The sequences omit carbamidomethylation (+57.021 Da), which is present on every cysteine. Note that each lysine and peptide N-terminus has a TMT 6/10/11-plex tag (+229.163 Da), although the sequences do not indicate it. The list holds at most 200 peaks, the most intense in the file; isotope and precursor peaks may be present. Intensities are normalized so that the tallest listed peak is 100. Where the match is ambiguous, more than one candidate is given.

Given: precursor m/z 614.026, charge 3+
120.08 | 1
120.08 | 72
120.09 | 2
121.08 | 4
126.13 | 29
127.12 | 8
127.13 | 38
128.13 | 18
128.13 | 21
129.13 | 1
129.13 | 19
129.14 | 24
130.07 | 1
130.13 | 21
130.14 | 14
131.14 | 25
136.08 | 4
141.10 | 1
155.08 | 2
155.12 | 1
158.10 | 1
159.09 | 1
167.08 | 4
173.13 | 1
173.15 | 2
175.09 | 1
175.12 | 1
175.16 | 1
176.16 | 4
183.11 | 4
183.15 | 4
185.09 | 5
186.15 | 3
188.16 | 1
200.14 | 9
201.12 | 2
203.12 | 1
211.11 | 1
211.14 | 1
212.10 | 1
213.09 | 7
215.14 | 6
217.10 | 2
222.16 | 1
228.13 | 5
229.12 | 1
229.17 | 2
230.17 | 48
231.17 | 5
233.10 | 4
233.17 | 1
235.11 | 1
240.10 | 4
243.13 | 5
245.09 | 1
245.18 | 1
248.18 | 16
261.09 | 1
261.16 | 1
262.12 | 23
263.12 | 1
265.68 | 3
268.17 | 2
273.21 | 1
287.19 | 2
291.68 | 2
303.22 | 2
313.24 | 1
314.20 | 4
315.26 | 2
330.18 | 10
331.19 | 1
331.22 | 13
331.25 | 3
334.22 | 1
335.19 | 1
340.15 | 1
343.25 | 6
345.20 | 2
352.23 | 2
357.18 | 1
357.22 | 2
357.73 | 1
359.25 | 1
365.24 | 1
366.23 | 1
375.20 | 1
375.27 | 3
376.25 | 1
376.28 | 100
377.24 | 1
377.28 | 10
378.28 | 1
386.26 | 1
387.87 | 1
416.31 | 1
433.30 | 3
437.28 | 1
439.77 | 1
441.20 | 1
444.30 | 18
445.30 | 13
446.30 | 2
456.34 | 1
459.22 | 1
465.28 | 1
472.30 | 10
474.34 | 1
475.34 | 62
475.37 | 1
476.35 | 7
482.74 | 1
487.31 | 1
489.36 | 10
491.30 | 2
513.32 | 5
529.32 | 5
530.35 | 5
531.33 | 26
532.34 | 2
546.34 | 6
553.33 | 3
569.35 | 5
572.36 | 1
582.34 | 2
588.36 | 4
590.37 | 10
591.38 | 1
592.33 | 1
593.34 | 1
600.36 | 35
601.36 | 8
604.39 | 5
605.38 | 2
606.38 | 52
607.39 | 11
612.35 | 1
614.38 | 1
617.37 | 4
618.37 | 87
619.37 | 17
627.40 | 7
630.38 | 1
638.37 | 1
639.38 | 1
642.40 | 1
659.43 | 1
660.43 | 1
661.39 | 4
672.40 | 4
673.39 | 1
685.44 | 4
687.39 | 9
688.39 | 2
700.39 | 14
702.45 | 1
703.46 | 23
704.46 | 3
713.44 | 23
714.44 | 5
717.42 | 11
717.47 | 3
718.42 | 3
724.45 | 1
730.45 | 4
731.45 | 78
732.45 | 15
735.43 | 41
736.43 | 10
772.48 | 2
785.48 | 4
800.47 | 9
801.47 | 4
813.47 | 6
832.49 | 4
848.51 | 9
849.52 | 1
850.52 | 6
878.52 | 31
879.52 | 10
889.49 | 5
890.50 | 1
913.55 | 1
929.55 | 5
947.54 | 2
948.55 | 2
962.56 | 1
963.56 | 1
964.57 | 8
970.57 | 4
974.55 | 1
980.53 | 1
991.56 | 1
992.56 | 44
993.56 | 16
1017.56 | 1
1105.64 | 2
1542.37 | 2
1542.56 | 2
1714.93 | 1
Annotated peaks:
376.28	y1
475.34	y2
606.38	y3
735.43	y4
848.51	y5
962.56	y6
331.22	b1
444.30	b2
531.33	b3
618.37	b4
731.45	b5
878.52	b6
992.56	b7
1105.64	b8
359.25	y1-NH3
717.42	y4-H2O
513.32	b3-H2O
600.36	b4-H2O
713.44	b5-H2O
974.55	b7-H2O
303.22	a1
416.31	a2
590.37	a4
703.46	a5
850.52	a6
964.57	a7
173.13	int LS-CO
183.11	int LS-H2O
200.14	int NI-CO
201.12	int LS
215.14	int IE-CO
228.13	int NI
233.10	int EM-CO
233.17	int IF-CO
243.13	int IE
261.09	int EM
261.16	int IF
262.12	int FN
357.18	int NIE
375.20	int IFN
120.08	imm. F
230.17	whole tag
126.13	reporter
127.12	reporter
127.13	reporter
128.13	reporter
128.13	reporter
129.13	reporter
129.13	reporter
129.14	reporter
130.13	reporter
130.14	reporter
131.14	reporter
121.08	imm. F isotope
231.17	whole tag isotope
263.12	int FN isotope
377.28	y1 isotope
378.28	y1 2nd isotope
476.35	y2 isotope
532.34	b3 isotope
591.38	a4 isotope
601.36	b4-H2O isotope
607.39	y3 isotope
619.37	b4 isotope
704.46	a5 isotope
714.44	b5-H2O isotope
718.42	y4-H2O isotope
732.45	b5 isotope
736.43	y4 isotope
849.52	y5 isotope
879.52	b6 isotope
963.56	y6 isotope
993.56	b7 isotope
Proposed sequence: TLSSIFNIEMVK (0.99)
Mods: only the fixed ones | Chemical formula: C78[13C]8H144N16[15N]2O23S | Theoretical neutral mass: 1839.0582 Da | Intensity explained: 78% | Bond coverage: 11 of 11 | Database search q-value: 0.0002 | Protein match: ATP synthase mitochondrial F1 complex assembly factor 1 (ATPAF1, Q5TC12) | Organism: Homo sapiens | Neutral mass: 1839.056 Da | Order not fixed by the main ion series: none
Further peaks fit a co-eluting peptide: LEPMIVPDLDLK [z=3] - b2 472.30, y2 489.36, b3 569.35, y3 604.39, b4 700.39, y4 717.47, b5 813.47, y5 832.49, y6 929.55

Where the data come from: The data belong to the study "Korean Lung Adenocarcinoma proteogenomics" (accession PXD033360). Origin (species): Homo sapiens. Experimental condition: material: lung tissue; clinical group: never-smoker lung adenocarcinoma without EGFR or ALK alteration; extract: tryptic peptides, high-pH reversed-phase fraction, global proteome; fraction: 1. The proteins had been digested by trypsin. Instrument: Q Exactive, HCD.